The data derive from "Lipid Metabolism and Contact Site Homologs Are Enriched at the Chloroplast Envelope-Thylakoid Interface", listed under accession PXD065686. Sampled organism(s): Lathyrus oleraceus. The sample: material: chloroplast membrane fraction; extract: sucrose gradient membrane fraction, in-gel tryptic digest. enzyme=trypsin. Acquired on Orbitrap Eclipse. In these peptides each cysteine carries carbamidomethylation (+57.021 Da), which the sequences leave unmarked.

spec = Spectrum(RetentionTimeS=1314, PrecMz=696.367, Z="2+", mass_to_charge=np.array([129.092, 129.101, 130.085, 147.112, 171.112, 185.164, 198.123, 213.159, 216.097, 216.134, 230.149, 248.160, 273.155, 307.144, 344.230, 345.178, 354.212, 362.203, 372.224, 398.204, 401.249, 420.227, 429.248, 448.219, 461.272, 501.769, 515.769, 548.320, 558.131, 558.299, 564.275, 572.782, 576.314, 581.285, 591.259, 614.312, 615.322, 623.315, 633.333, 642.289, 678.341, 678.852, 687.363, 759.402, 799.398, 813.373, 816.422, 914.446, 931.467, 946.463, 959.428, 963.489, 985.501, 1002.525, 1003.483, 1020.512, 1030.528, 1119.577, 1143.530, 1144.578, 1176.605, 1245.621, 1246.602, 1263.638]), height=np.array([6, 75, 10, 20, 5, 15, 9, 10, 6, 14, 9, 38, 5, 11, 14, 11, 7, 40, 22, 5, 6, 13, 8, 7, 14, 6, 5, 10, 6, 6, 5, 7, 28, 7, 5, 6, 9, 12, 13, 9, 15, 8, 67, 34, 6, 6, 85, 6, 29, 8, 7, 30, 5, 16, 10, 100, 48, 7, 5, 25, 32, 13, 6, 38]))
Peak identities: 147.11 y1, 248.16 y2, 362.20 y3, 461.27 y4, 759.40 y7, 816.42 y8, 963.49 y9, 1020.51 y10, 1119.58 y11, 1176.61 y12, 1263.64 y13, 216.13 b2, 273.16 b3, 372.22 b4, 429.25 b5, 576.31 b6, 633.33 b7, 931.47 b10, 1030.53 b11, 515.77 b11++, 1144.58 b12, 1245.62 b13, 623.32 b13++, 129.10 y1-H2O, 130.09 y1-NH3, 230.15 y2-H2O, 345.18 y3-NH3, 946.46 y9-NH3, 1003.48 y10-NH3, 1246.60 y13-NH3, 198.12 b2-H2O, 354.21 b4-H2O, 558.30 b6-H2O, 615.32 b7-H2O, 914.45 b10-NH3, 564.28 b12-NH3++, 614.31 b13-H2O++, 344.23 a4, 401.25 a5, 548.32 a6, 687.36 precursor-H2O++, 216.10 int(NT), 398.20 int(PSNV)
Peptide: KSGVGFGPSNVNTK - 0.99
Molecular formula: C60H98N18O20
Backbone bonds with an ion: 11 of 13
Protein match: Protein LOW PSII ACCUMULATION 2, chloroplastic (KIW84_074774, A0A9D4ZYK2)